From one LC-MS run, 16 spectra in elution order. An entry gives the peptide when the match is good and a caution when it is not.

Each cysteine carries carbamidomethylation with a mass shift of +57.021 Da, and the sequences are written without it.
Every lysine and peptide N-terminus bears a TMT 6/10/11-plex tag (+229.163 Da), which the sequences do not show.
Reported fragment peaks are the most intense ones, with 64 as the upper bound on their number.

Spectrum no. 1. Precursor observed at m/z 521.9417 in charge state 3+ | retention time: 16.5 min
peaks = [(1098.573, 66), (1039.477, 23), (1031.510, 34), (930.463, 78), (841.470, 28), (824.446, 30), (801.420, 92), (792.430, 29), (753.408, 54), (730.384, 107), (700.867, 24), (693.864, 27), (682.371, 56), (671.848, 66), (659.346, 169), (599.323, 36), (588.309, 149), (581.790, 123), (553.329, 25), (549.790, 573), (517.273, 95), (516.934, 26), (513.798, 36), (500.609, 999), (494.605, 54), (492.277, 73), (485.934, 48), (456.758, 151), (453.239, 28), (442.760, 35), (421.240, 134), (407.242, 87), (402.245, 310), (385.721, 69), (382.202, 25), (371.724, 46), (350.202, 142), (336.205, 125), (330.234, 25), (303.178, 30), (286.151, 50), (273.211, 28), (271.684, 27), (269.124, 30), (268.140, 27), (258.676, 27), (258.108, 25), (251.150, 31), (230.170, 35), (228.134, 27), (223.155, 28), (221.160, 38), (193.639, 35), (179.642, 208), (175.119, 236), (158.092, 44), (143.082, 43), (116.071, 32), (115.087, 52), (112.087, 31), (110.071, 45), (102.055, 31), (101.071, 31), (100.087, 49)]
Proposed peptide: RM(ox)TEAAAADVQR (99%)
Mods: oxidation on M2; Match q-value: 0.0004; Source protein: Cytosolic non-specific dipeptidase (Cndp2, Q6Q0N1); Neutral mass: 1562.803 Da
Annotation: {"immonium Q": 101.071, "immonium E": 102.055, "immonium R-NH3": 112.087, "y1-NH3": 158.092, "y1": 175.119, "b1++": 193.639, "cleaved tag": 230.170, "int. AAD": 258.108, "y2-NH3": 286.151, "y2": 303.178, "b4++": 382.202, "y3": 402.245, "b6++": 453.239, "parent-CH4SO+++": 500.609, "y4": 517.273, "b9++": 581.790, "y5": 588.309, "y6": 659.346, "y7": 730.384, "y8": 801.420, "b6-CH4SO": 841.470, "y9": 930.463, "y10": 1031.510, "b9-CH4SO": 1098.573}

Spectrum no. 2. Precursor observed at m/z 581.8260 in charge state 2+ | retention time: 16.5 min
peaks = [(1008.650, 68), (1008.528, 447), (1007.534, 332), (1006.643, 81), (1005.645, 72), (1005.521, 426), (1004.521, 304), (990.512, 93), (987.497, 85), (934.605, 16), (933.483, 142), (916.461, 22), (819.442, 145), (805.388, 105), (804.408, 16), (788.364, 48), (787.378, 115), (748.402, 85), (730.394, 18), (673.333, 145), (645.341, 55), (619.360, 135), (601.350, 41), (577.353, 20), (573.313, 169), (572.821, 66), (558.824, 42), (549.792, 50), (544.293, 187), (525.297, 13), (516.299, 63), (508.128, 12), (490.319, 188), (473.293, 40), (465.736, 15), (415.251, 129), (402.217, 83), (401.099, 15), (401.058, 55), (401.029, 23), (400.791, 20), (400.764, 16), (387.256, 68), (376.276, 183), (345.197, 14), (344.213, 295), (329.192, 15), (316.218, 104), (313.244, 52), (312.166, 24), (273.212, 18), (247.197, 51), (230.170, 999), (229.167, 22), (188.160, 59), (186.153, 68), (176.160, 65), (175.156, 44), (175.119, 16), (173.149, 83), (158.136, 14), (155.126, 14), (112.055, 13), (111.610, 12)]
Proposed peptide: NAEGDAK (50%)
Neutral mass: 1161.637 Da
Annotation: {"cleaved tag": 230.170, "a1": 316.218, "b1": 344.213, "y1": 376.276, "a2": 387.256, "b2": 415.251, "a3": 516.299, "b3": 544.293, "parent-H2O++": 572.821, "parent-NH3++": 573.313, "y4-H2O": 601.350, "y4": 619.360, "y5-H2O": 730.394, "y5": 748.402, "b6": 787.378, "y6": 819.442}

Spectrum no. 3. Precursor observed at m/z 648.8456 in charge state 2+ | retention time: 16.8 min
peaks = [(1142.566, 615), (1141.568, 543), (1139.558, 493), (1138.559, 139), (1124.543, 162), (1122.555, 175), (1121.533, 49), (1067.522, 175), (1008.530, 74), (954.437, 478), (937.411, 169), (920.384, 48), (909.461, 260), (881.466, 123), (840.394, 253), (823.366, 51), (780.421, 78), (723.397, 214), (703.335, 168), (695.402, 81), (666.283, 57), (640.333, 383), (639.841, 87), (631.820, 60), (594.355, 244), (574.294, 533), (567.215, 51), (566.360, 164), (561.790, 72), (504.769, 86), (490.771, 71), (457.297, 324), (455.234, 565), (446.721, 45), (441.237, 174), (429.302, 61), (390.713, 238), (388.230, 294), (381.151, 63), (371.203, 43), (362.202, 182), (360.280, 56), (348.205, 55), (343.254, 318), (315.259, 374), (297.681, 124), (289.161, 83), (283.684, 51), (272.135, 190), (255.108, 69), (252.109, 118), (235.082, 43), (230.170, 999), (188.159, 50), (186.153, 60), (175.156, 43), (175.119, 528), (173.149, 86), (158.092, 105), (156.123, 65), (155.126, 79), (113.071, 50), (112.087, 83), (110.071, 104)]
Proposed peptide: INHEGEVNR (99%)
Mods: only the fixed ones; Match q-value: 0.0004; Source protein: Histone-binding protein RBBP7 (Rbbp7, Q71UF4); Neutral mass: 1295.677 Da
Annotation: {"immonium H": 110.071, "immonium R-NH3": 112.087, "y1-NH3": 158.092, "y1": 175.119, "cleaved tag": 230.170, "int. NH": 252.109, "y2-NH3": 272.135, "y2": 289.161, "a1": 315.259, "b1": 343.254, "b4++": 362.202, "y3-NH3": 371.203, "int. NHE": 381.151, "y3": 388.230, "b5++": 390.713, "a2": 429.302, "b6-NH3++": 446.721, "b6++": 455.234, "b2": 457.297, "b7++": 504.769, "b8++": 561.790, "a3": 566.360, "y5": 574.294, "b3": 594.355, "parent-H2O++": 639.841, "parent-NH3++": 640.333, "a4": 695.402, "y6": 703.335, "b4": 723.397, "b5": 780.421, "y7-NH3": 823.366, "y7": 840.394, "a6": 881.466, "b6": 909.461, "y8-NH3": 937.411, "y8": 954.437, "b7": 1008.530}

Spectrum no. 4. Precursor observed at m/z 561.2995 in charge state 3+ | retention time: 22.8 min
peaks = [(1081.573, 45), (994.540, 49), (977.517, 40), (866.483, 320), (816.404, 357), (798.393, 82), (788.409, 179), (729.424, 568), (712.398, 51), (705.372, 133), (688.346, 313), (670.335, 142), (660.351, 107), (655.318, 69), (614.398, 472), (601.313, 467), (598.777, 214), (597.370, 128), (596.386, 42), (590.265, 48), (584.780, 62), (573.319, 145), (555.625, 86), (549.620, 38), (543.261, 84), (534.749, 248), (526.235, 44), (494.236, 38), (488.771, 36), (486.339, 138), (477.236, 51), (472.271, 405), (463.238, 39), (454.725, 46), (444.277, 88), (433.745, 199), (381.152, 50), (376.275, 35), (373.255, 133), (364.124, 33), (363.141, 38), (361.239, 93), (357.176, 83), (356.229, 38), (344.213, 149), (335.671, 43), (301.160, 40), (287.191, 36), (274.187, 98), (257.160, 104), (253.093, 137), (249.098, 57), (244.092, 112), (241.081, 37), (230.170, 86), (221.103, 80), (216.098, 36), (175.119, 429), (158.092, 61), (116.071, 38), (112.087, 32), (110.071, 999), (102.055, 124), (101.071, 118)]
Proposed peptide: GGQESQHDQLVVR (99%)
Mods: only the fixed ones; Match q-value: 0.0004; Source protein: Golgi membrane protein 1 (Golm1, A0ABK0M4C4); Neutral mass: 1680.877 Da
Annotation: {"immonium Q": 101.071, "immonium E": 102.055, "immonium H": 110.071, "immonium R-NH3": 112.087, "y1-NH3": 158.092, "y1": 175.119, "int. SQ": 216.098, "cleaved tag": 230.170, "int. DQ": 244.092, "int. HD": 253.093, "y2-NH3": 257.160, "y2": 274.187, "b1": 287.191, "b2": 344.213, "y3-NH3": 356.229, "int. DQL": 357.176, "y3": 373.255, "int. QHD": 381.152, "y7++": 433.745, "a3": 444.277, "b3": 472.271, "b7++": 477.236, "y4": 486.339, "y8-H2O++": 488.771, "int. HDQL": 494.236, "b8-NH3++": 526.235, "b8++": 534.749, "parent-NH3+++": 555.625, "a4": 573.319, "b9-NH3++": 590.265, "y5-NH3": 597.370, "b9++": 598.777, "b4": 601.313, "y5": 614.398, "b10++": 655.318, "a5": 660.351, "b5-H2O": 670.335, "b5": 688.346, "y6-NH3": 712.398, "y6": 729.424, "a6": 788.409, "b6-H2O": 798.393, "b6": 816.404, "y7": 866.483, "y8-NH3": 977.517, "y8": 994.540, "y9": 1081.573}

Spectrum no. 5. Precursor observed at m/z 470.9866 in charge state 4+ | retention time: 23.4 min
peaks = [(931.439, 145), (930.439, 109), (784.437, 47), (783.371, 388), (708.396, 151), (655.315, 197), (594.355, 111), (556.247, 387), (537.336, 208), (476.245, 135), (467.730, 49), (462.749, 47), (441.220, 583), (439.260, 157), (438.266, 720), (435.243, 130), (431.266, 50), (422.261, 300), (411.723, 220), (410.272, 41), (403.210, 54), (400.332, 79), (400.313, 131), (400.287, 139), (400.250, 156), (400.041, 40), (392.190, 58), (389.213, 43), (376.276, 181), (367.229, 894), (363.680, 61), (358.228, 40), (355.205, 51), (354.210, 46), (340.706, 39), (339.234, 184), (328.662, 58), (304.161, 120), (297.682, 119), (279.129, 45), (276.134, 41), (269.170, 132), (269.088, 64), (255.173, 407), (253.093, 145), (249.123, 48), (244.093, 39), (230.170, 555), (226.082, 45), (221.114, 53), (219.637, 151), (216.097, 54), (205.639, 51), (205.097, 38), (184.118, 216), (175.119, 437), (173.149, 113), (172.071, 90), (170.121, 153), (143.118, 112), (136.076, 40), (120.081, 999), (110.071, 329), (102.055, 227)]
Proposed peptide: HAVGNNEFGAVDHER (99%)
Mods: only the fixed ones; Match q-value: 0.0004; Source protein: [Pyruvate dehydrogenase [acetyl-transferring]]-phosphatase 1, mitochondrial (Pdp1, O88483); Neutral mass: 1879.917 Da
Annotation: {"immonium E": 102.055, "immonium H": 110.071, "immonium F": 120.081, "int. GN": 172.071, "y1": 175.119, "b1++": 184.118, "int. FG": 205.097, "int. NE-CO": 216.097, "b2++": 219.637, "y3++": 221.114, "int. NE-H2O": 226.082, "cleaved tag": 230.170, "int. NE": 244.093, "int. DH": 253.093, "b3++": 269.170, "int. FGA": 276.134, "b4++": 297.682, "y2": 304.161, "a1": 339.234, "y6++": 363.680, "b1": 367.229, "y7++": 392.190, "b6-NH3++": 403.210, "a2": 410.272, "b6++": 411.723, "b2": 438.266, "y3": 441.220, "b7-NH3++": 467.730, "b7++": 476.245, "b3": 537.336, "y4": 556.247, "b4": 594.355, "y5": 655.315, "b5": 708.396, "y7": 783.371, "y8": 930.439}

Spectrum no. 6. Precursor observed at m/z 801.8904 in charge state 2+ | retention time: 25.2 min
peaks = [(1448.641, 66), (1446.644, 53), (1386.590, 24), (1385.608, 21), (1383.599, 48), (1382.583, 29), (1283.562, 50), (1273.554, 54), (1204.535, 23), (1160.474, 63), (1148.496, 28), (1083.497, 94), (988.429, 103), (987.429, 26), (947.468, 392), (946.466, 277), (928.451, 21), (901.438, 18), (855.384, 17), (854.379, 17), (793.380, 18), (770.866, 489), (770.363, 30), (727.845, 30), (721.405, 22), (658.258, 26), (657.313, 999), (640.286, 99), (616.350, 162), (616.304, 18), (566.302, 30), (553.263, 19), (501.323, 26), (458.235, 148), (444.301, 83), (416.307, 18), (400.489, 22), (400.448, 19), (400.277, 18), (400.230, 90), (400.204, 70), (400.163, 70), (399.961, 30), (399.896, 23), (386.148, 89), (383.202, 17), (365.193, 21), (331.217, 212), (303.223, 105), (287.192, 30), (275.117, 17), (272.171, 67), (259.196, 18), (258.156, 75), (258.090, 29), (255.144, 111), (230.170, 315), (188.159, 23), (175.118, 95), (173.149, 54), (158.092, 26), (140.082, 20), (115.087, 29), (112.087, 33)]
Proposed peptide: TIGDGTGDPCQPR (99%)
Mods: only the fixed ones; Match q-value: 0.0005; Source protein: POP1 homolog, ribonuclease P/MRP subunit (Pop1, D4AE75); Neutral mass: 1601.766 Da
Annotation: {"immonium R-NH3": 112.087, "y1-NH3": 158.092, "y1": 175.118, "cleaved tag": 230.170, "y2-NH3": 255.144, "int. PC": 258.090, "y2": 272.171, "a1": 303.223, "b1": 331.217, "y3-NH3": 383.202, "int. PCQ": 386.148, "y3": 400.230, "a2": 416.307, "b2": 444.301, "b3": 501.323, "b4": 616.350, "y5-NH3": 640.286, "y5": 657.313, "parent-NH3++": 793.380, "b8-H2O": 928.451, "b8": 946.466, "y9": 987.429}

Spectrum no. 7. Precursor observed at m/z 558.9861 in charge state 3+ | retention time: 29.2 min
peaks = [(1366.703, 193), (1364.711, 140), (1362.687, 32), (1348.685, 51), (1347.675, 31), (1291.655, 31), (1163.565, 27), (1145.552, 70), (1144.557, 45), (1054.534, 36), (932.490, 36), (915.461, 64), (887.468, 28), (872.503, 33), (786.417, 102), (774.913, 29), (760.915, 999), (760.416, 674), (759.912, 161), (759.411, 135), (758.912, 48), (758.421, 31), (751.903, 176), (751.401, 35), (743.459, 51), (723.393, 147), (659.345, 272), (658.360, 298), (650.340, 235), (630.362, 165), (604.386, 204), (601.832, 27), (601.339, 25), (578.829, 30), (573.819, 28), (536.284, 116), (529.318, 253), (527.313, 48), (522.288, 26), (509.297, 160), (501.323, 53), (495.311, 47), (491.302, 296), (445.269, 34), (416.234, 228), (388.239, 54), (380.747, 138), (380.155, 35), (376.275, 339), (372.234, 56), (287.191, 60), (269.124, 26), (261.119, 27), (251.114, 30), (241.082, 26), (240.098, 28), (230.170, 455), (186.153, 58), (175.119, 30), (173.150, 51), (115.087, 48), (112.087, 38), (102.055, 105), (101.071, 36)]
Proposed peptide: GEIEQERIDK (75%); or GEIEQERLDK (20%)
Neutral mass: 1673.936 Da
Annotation under the best match: {"immonium Q": 101.071, "immonium E": 102.055, "immonium R-NH3": 112.087, "cleaved tag": 230.170, "b1": 287.191, "y4-NH3++": 372.234, "y1": 376.275, "y4++": 380.747, "a2": 388.239, "b2": 416.234, "y5++": 445.269, "y2": 491.302, "a3": 501.323, "y6++": 509.297, "b3": 529.318, "b7++": 536.284, "y7++": 573.819, "y3": 604.386, "y8++": 630.362, "b9++": 650.340, "b4": 658.360, "y4-NH3": 743.459, "a5": 758.421, "b5": 786.417, "y5-NH3": 872.503, "a6": 887.468, "b6": 915.461, "b7-NH3": 1054.534}

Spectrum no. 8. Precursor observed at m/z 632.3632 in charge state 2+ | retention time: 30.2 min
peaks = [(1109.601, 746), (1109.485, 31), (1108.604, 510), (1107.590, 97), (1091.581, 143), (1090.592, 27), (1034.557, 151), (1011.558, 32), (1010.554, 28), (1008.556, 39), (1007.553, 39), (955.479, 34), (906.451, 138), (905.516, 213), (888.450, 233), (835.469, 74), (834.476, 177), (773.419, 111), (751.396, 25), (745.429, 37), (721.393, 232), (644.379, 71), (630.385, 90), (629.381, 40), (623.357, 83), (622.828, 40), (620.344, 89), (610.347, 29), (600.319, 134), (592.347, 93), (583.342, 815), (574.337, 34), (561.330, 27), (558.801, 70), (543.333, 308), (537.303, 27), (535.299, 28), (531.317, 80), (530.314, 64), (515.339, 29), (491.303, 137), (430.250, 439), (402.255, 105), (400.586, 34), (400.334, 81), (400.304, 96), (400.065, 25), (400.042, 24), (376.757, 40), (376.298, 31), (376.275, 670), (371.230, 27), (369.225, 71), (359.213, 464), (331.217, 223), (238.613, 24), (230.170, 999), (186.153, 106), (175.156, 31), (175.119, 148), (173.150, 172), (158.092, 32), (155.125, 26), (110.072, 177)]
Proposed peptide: EALTEDK (99%)
Mods: only the fixed ones; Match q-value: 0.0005; Source protein: Ubiquitin-like modifier-activating enzyme 1 (Uba1, Q5U300); Neutral mass: 1262.712 Da
Annotation: {"cleaved tag": 230.170, "a1": 331.217, "b1": 359.213, "y1": 376.275, "a2": 402.255, "b2": 430.250, "y2": 491.303, "a3": 515.339, "b3": 543.333, "y3": 620.344, "parent-H2O++": 623.357, "b4": 644.379, "y4": 721.393, "a5": 745.429, "b5": 773.419, "y5": 834.476, "b6": 888.450, "y6": 905.516}

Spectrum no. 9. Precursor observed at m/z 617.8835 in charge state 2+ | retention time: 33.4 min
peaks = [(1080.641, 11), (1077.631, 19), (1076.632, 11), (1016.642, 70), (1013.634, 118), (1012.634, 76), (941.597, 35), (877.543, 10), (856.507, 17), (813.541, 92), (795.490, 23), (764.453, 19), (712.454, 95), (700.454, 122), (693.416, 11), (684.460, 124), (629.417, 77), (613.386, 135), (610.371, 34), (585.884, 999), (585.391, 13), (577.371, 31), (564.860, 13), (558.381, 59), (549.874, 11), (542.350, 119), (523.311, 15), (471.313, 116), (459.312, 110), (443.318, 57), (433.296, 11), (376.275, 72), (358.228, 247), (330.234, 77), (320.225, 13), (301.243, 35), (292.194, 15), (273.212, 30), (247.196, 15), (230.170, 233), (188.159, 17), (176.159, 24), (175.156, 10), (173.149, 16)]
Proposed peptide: QIAAVM(ox)K (99%)
Mods: oxidation on M6; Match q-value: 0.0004; Source protein: Aspartate aminotransferase, cytoplasmic (Got1, P13221); Neutral mass: 1233.752 Da
Annotation: {"cleaved tag": 230.170, "a1": 330.234, "b1": 358.228, "y1": 376.275, "a2": 443.318, "y2-CH4SO": 459.312, "b2": 471.313, "y2": 523.311, "b3": 542.350, "y3-CH4SO": 558.381, "a4": 585.391, "parent-CH4SO++": 585.884, "b4": 613.386, "y4-CH4SO": 629.417, "a5": 684.460, "y4": 693.416, "y5-CH4SO": 700.454, "b5": 712.454, "y5": 764.453, "b6-CH4SO": 795.490, "y6-CH4SO": 813.541, "y6": 877.543}

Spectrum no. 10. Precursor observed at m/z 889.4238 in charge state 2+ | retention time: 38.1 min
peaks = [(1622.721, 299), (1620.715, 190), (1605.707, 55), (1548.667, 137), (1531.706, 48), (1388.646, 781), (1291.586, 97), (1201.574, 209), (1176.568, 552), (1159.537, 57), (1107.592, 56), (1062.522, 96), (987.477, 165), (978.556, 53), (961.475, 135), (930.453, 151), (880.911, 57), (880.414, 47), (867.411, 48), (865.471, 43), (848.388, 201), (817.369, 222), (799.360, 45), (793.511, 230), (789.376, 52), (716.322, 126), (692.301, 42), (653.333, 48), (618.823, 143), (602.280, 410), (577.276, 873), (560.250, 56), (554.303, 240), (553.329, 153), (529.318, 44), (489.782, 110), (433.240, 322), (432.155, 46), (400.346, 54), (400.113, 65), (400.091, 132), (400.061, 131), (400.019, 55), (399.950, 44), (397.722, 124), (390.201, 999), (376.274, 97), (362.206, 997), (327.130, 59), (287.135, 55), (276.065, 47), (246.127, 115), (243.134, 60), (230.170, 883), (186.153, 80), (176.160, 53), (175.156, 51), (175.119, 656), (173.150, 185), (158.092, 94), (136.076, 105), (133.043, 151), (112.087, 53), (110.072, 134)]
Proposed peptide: CPDNTLGVDCIER (99%)
Mods: only the fixed ones; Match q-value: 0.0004; Neutral mass: 1776.833 Da
Annotation: {"immonium R-NH3": 112.087, "immonium C(cam)": 133.043, "y1-NH3": 158.092, "y1": 175.119, "cleaved tag": 230.170, "int. IE": 243.134, "int. DC": 276.065, "y2-NH3": 287.135, "int. PDN": 327.130, "a1": 362.206, "b1": 390.201, "int. GVDC": 432.155, "y4-NH3": 560.250, "y4": 577.276, "b3": 602.280, "y5": 692.301, "b4": 716.322, "a5": 789.376, "b5-H2O": 799.360, "b5": 817.369, "y7": 848.388, "parent-H2O++": 880.414, "parent-NH3++": 880.911, "b6": 930.453, "y8": 961.475, "b7": 987.477, "y9": 1062.522, "y10-NH3": 1159.537, "y10": 1176.568, "b9": 1201.574, "y11": 1291.586, "y12": 1388.646}

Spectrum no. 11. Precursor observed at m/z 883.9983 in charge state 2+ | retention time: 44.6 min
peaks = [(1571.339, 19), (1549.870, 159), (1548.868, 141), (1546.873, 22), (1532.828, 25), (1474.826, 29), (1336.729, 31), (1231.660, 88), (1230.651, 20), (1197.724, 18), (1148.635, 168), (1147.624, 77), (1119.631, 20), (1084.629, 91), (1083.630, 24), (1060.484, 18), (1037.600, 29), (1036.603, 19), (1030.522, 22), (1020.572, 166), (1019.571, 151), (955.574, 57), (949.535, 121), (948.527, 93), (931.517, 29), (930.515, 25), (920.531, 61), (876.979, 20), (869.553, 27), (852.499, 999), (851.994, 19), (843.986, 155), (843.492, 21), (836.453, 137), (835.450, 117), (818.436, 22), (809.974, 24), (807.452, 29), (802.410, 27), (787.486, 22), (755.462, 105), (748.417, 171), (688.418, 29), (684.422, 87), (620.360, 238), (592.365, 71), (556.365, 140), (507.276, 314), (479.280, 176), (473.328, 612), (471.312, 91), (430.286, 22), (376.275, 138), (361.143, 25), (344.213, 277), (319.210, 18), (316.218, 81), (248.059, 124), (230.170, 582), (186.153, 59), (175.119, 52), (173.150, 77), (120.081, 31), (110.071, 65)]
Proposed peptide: NYIQSLAQM(ox)PK (99%)
Mods: oxidation on M9; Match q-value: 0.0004; Source protein: Mitogen-activated protein kinase 14 (Mapk14, P70618); Neutral mass: 1765.982 Da
Annotation: {"cleaved tag": 230.170, "a1": 316.218, "b1": 344.213, "y1": 376.275, "y2": 473.328, "a2": 479.280, "b2": 507.276, "y3-CH4SO": 556.365, "a3": 592.365, "b3": 620.360, "y4-CH4SO": 684.422, "b4": 748.417, "y5-CH4SO": 755.462, "a5": 807.452, "b5": 835.450, "parent-CH4SO++": 851.994, "b6": 948.527, "y7-CH4SO": 955.574, "b7": 1019.571, "b7 isotope": 1020.572, "y8-CH4SO": 1083.630, "a8": 1119.631, "b8": 1147.624}

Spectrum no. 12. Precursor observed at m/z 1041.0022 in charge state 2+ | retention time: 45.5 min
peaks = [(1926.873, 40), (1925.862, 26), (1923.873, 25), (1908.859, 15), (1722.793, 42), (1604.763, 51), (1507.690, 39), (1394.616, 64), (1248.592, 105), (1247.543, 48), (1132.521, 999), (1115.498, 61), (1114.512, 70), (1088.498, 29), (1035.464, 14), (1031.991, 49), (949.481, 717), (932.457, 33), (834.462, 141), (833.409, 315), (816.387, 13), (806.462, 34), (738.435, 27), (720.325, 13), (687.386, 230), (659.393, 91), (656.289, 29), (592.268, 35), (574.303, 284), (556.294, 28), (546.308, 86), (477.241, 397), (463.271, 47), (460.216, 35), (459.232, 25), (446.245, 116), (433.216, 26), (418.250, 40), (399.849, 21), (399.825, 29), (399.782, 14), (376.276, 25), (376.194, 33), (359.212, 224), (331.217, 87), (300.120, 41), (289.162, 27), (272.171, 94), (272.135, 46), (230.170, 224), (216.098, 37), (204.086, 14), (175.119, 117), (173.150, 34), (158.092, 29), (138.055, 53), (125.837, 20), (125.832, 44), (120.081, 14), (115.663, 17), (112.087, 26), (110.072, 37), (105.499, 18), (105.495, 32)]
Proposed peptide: ESQLFDPSDLQDTSNR (99%)
Mods: only the fixed ones; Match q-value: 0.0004; Source protein: LIM and calponin homology domains 1 (Limch1, A0A8I5XVC5); Neutral mass: 2079.990 Da
Annotation: {"immonium R-NH3": 112.087, "immonium F": 120.081, "y1-NH3": 158.092, "y1": 175.119, "int. SQ": 216.098, "cleaved tag": 230.170, "y2-NH3": 272.135, "y2": 289.162, "int. DPS": 300.120, "a1": 331.217, "b1": 359.212, "y3": 376.194, "a2": 418.250, "b2": 446.245, "y4-H2O": 459.232, "y4-NH3": 460.216, "y4": 477.241, "a3": 546.308, "b3-H2O": 556.294, "b3": 574.303, "y5": 592.268, "int. PSDLQD": 656.289, "a4": 659.393, "b4": 687.386, "y6": 720.325, "a5": 806.462, "y7-NH3": 816.387, "y7": 833.409, "b5": 834.462, "b6-NH3": 932.457, "b6": 949.481, "parent-H2O++": 1031.991, "y9": 1035.464, "y10-H2O": 1114.512, "y10-NH3": 1115.498, "y10": 1132.521, "y11": 1247.543, "b9": 1248.592, "y12": 1394.616, "y13": 1507.690, "b12": 1604.763, "y15": 1722.793}

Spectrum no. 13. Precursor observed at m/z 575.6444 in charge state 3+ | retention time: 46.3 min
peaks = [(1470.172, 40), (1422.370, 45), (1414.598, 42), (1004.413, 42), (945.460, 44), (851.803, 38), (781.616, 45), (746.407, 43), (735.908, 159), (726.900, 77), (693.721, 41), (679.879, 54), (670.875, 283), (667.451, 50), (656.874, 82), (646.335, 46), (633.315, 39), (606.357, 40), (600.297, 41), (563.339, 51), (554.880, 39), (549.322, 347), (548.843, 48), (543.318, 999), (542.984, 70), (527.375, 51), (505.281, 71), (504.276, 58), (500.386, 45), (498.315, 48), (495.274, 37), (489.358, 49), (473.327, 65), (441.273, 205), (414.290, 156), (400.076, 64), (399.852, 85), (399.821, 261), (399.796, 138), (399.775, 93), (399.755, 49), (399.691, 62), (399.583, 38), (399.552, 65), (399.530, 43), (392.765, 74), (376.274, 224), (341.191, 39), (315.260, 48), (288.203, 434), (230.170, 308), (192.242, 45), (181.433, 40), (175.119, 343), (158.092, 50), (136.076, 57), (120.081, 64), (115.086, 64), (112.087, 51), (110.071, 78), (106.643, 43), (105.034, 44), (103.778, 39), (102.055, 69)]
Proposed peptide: no confident match
Neutral mass: 1723.911 Da

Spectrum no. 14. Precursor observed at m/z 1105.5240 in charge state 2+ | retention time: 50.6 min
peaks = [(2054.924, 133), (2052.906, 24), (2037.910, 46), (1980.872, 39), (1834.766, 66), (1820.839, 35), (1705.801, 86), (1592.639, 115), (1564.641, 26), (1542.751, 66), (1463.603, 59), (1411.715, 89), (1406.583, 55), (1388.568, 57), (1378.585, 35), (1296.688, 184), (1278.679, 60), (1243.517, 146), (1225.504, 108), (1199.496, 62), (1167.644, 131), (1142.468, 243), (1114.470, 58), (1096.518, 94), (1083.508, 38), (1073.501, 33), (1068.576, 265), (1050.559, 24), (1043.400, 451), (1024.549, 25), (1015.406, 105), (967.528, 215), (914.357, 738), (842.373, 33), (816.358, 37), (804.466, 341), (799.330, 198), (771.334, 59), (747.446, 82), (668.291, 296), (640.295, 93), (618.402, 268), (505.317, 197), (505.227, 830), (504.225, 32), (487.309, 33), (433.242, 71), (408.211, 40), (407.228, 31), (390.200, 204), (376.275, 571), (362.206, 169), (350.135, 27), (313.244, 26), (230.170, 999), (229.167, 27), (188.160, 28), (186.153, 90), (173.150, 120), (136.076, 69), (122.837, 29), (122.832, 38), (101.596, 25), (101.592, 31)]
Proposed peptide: CDYMDEVTYGELEK (99%)
Mods: only the fixed ones; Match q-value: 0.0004; Source protein: Heterogeneous nuclear ribonucleoprotein U-like protein 2 (Hnrnpul2, A6HZV0); Neutral mass: 2209.033 Da
Annotation: {"immonium Y": 136.076, "cleaved tag": 230.170, "int. YGE": 350.135, "a1": 362.206, "y1": 376.275, "b1": 390.200, "y2-H2O": 487.309, "b2": 505.227, "y2": 505.317, "y3": 618.402, "a3": 640.295, "b3": 668.291, "y4": 747.446, "a4": 771.334, "b4": 799.330, "y5": 804.466, "b5": 914.357, "y6": 967.528, "a6": 1015.406, "b6": 1043.400, "y7-H2O": 1050.559, "y7": 1068.576, "parent-H2O++": 1096.518, "a7": 1114.470, "b7": 1142.468, "y8": 1167.644, "b8-H2O": 1225.504, "b8": 1243.517, "y9-H2O": 1278.679, "y9": 1296.688, "a9": 1378.585, "b9-H2O": 1388.568, "b9": 1406.583, "y10": 1411.715, "b10": 1463.603, "y11": 1542.751, "a11": 1564.641, "b11": 1592.639, "y13": 1820.839, "b13": 1834.766}

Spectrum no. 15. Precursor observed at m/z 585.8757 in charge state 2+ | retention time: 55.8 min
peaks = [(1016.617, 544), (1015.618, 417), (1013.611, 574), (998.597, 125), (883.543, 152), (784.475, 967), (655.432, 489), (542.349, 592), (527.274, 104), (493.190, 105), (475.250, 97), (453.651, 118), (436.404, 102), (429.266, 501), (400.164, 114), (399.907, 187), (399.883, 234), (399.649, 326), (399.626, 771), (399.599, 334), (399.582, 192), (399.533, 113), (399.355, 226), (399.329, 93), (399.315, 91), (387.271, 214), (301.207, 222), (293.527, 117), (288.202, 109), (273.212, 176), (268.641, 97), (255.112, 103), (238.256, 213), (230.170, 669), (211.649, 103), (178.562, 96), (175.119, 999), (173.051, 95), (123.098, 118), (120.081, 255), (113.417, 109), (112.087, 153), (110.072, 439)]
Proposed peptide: AQILEVLR (99%)
Mods: only the fixed ones; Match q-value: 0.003; Source protein: NCK-associated protein 5-like (Nckap5l, A0A0G2K5W1); Neutral mass: 1169.737 Da
Annotation: {"immonium R-NH3": 112.087, "y1": 175.119, "cleaved tag": 230.170, "a1": 273.212, "y2": 288.202, "b1": 301.207, "y3": 387.271, "b2": 429.266, "b3": 542.349, "b4": 655.432, "b5": 784.475, "b6": 883.543}

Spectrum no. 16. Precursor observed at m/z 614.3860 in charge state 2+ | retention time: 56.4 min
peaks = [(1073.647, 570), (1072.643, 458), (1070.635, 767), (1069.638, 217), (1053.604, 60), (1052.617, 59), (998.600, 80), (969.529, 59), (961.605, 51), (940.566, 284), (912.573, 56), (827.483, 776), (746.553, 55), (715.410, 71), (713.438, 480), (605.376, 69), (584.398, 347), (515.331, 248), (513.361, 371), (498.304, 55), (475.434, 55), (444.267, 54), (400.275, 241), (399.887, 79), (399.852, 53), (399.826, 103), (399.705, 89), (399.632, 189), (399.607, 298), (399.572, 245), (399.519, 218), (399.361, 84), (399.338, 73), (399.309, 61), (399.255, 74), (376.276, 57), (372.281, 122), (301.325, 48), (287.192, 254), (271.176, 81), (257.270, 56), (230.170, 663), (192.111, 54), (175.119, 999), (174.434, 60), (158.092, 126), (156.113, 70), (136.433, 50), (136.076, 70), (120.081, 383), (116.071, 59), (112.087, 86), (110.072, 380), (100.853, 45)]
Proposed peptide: GLLAENLLR (99%)
Mods: only the fixed ones; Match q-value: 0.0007; Source protein: Dipeptidase 1 (Dpep1, P31430); Neutral mass: 1226.757 Da
Annotation: {"immonium R-NH3": 112.087, "y1-NH3": 158.092, "y1": 175.119, "cleaved tag": 230.170, "y2-NH3": 271.176, "b1": 287.192, "a2": 372.281, "b2": 400.275, "y4-NH3": 498.304, "b3": 513.361, "y4": 515.331, "b4": 584.398, "parent-H2O++": 605.376, "b5": 713.438, "y6": 715.410, "b6": 827.483, "a7": 912.573, "b7": 940.566}

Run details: Organism of origin: Rattus norvegicus. Digestion protease: trypsin. MS/MS on Q Exactive, fragmentation by HCD.